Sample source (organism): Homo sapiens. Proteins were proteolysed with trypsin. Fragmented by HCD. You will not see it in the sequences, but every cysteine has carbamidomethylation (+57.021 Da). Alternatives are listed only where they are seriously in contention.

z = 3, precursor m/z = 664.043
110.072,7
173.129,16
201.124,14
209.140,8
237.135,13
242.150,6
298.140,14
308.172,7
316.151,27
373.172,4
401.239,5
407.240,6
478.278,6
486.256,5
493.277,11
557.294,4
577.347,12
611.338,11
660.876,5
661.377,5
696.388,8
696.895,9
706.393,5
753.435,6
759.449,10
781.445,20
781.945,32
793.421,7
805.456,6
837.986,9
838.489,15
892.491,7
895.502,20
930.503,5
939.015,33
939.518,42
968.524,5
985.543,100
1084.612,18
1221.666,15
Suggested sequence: ISDLGLAVHVPEGQTIKGR [firm, 99%]
Formula: C87H148N26O27; Cleavages seen: 11 of 18; Protein match: G protein-coupled receptor kinase 6 (GRK6, P43250); Position in protein: 327-345; Precursor neutral mass: 1989.107 Da
Peak identities: 985.54 [y(9)]; 939.52 [y(18)^2+ isotope]; 939.02 [y(18)^2+]; 781.95 [y(15)^2+ isotope]; 316.15 [b(3)]; 781.45 [y(15)^2+]; 895.50 [y(17)^2+]; 1084.61 [y(10)]; 173.13 [a(2)]; 838.49 [y(16)^2+ isotope]; 1221.67 [y(11)]; 201.12 [b(2)]; 298.14 [b(3)-H2O]; 237.14 [int. VH]; 493.28 [y(9)^2+]; 611.34 [y(11)^2+]; 759.45 [y(7)]; 696.90 [y(13)^2+ isotope]; 837.99 [y(16)^2+]; 209.14 [int. VH-CO]; 696.39 [y(13)^2+]; 308.17 [int. AVH]; 110.07 [immonium H]; 407.24 [int. AVHV]; 242.15 [int. GLA]; 930.50 [y(18)-NH3^2+]; 661.38 [y(12)^2+ isotope]; 968.52 [y(9)-NH3]; 486.26 [b(5)]; 660.88 [y(12)^2+]; 373.17 [int. SDLG]